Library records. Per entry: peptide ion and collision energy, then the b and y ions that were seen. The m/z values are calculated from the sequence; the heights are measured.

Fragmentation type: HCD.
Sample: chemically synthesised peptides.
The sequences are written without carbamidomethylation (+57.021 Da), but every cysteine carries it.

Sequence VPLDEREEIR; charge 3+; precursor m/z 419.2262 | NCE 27
175.12	4 [y1]
197.13	2 [b2]
288.20	11 [y2]
351.70	3 [y5++]
416.22	39 [y6++]
425.24	1 [b4]
473.73	21 [y7++]
530.28	45 [y8++]
578.80	100 [y9++]

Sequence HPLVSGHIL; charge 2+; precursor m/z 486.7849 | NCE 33
132.10	56 [y1]
235.12	50 [b2]
245.19	19 [y2]
296.17	16 [b6++]
364.70	98 [b7++]
418.26	16 [y8++]
421.24	17 [b8++]
526.30	12 [y5]
591.32	100 [b6]
625.37	19 [y6]
728.38	55 [b7]
738.45	12 [y7]
835.50	22 [y8]

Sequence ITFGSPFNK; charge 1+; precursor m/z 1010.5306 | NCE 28
261.16	12 [y2]
408.22	4 [y3]
505.28	100 [y4]
506.26	3 [b5]
592.31	14 [y5]
649.33	18 [y6]
750.38	5 [b7]
796.40	24 [y7]
864.43	5 [b8]
897.45	12 [y8]

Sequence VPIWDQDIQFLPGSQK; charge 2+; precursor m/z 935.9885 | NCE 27
147.11	2 [y1]
197.13	17 [b2]
275.17	2 [y2]
310.21	10 [b3]
362.20	3 [y3]
419.22	4 [y4]
496.29	6 [b4]
516.28	100 [y5]
611.32	8 [b5]
629.36	15 [y6]
739.38	3 [b6]
776.43	10 [y7]
781.39	4 [y13++]
837.93	1 [y14++]
854.40	8 [b7]
886.45	24 [y15++]
904.49	11 [y8]
967.49	6 [b8]
1017.57	7 [y9]
1095.55	5 [b9]
1132.60	7 [y10]
1242.62	8 [b10]
1260.66	7 [y11]
1355.70	12 [b11]
1375.69	14 [y12]
1561.76	14 [y13]
1674.85	4 [y14]

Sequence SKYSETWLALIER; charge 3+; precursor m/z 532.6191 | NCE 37
175.12	30 [y1]
216.13	9 [b2]
265.67	2 [y4++]
304.16	14 [y2]
379.20	4 [b3]
417.25	40 [y3]
466.23	2 [b4]
530.33	51 [y4]
595.27	5 [b5]
601.37	100 [y5]
696.32	9 [b6]
714.45	31 [y6]
882.40	10 [b7]
900.53	3 [y7]
995.48	2 [b8]
1066.52	1 [b9]

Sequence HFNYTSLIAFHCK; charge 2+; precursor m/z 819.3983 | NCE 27
285.13	93 [b2]
307.14	31 [y2]
444.20	24 [y3]
562.24	8 [b4]
591.27	21 [y4]
662.31	27 [y5]
746.35	33 [b12++]
750.87	18 [y12++]
775.39	22 [y6]
863.40	11 [b7]
888.48	11 [y7]
975.51	16 [y8]
976.49	18 [b8]
1047.53	20 [b9]
1076.56	31 [y9]
1194.59	23 [b10]
1239.62	20 [y10]
1353.66	100 [y11]
1500.73	28 [y12]

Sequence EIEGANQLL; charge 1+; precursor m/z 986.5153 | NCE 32
132.10	19 [y1]
243.13	55 [b2]
245.19	12 [y2]
373.24	14 [y3]
429.20	32 [b4]
487.29	14 [y4]
614.28	59 [b6]
742.34	100 [b7]
744.39	5 [y7]
855.42	21 [b8]